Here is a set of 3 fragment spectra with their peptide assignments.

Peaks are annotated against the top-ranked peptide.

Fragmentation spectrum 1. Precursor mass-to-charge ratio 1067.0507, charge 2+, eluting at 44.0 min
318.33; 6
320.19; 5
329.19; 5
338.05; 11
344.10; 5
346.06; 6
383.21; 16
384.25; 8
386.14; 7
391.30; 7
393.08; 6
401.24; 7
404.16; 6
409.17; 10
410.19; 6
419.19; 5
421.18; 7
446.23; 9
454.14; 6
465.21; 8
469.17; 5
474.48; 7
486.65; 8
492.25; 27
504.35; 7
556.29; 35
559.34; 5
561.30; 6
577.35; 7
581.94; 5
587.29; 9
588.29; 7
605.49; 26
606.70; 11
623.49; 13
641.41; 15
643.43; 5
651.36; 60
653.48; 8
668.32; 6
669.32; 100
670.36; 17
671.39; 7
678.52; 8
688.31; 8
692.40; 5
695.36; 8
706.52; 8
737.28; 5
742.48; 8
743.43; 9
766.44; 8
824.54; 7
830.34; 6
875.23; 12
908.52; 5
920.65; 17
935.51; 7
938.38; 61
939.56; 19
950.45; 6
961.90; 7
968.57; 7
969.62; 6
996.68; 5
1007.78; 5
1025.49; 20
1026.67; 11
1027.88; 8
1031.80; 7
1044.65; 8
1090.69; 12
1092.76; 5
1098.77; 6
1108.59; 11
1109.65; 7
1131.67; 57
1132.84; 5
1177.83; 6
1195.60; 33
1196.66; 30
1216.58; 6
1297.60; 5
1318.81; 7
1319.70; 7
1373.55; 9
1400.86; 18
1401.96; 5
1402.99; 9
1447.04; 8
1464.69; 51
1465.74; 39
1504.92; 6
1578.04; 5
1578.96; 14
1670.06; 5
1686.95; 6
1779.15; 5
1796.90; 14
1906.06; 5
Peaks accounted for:
320.19	b3-H2O
338.05	b3
383.21	y3
391.30	b4-H2O
409.17	b4
465.21	y4-NH3
556.29	b5
641.41	a6
651.36	b6-H2O
669.32	b6
670.36	b6 M+1
742.48	y6
766.44	b7
938.38	b9
939.56	b9 M+1
950.45	y8-H2O
968.57	y8
1025.49	y9
1026.67	y9 M+1
1108.59	b11
1109.65	b11 M+1
1195.60	y11
1196.66	y11 M+1
1373.55	b14-H2O
1464.69	y14
1465.74	y14 M+1
Top hit: HTVAM(ox)IPGDGIGPELM(ox)VHVK (very high, 99%)
Precursor mass error: +5.2 ppm

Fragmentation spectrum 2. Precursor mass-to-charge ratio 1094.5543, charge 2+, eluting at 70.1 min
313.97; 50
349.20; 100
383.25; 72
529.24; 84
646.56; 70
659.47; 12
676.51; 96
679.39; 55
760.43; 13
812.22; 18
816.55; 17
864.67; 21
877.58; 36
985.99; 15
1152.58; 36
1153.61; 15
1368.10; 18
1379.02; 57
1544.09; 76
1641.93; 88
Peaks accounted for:
349.20	b3
529.24	y5
659.47	y6-NH3
676.51	y6
679.39	b6-H2O
864.67	y8
1152.58	y12
1153.61	y12 M+1
1379.02	y14
1641.93	b16-H2O
Top hit: NSFFSNIILSGGSTSFPGLDK (high, 90%)
Precursor mass error: +4.2 ppm

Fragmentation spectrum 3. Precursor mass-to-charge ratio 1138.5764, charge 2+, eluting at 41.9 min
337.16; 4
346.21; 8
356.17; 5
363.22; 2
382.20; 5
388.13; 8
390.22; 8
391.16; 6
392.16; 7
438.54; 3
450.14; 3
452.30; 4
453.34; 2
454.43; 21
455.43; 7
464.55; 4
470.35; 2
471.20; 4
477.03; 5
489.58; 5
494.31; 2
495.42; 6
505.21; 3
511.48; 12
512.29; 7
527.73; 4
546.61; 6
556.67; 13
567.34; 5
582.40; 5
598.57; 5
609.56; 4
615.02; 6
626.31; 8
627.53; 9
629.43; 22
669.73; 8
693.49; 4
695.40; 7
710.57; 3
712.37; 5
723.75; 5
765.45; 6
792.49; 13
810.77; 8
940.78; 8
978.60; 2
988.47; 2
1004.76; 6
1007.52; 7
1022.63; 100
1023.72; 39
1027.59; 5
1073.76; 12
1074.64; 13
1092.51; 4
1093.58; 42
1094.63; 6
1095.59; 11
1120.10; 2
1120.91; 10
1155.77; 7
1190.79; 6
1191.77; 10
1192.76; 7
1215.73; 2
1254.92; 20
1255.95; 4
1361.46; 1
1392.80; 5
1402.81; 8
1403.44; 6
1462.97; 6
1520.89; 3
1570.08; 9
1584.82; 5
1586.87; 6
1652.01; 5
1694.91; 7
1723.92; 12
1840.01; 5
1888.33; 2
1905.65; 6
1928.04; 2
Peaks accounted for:
390.22	y3
454.43	b4
455.43	b4 M+1
598.57	a6
609.56	b6-NH3
626.31	b6
693.49	y6
695.40	a7
792.49	y7 or b8-H2O
1004.76	b10-H2O
1022.63	b10
1023.72	b10 M+1
1093.58	b11
1094.63	b11 M+1
1190.79	b12
1254.92	y11
1255.95	y11 M+1
Top hit: RVVVTAPSPDAPM(ox)FVM(ox)GVNEK (very high, 99%)
Precursor mass error: +1.8 ppm

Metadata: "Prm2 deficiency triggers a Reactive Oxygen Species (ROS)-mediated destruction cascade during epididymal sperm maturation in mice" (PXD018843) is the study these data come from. The sample analysed here came from Mus musculus. Protease for the digest: trypsin. Instrument: LTQ Orbitrap Elite; fragmentation: CID. MS2 resolution: low (0.5 m/z tolerance).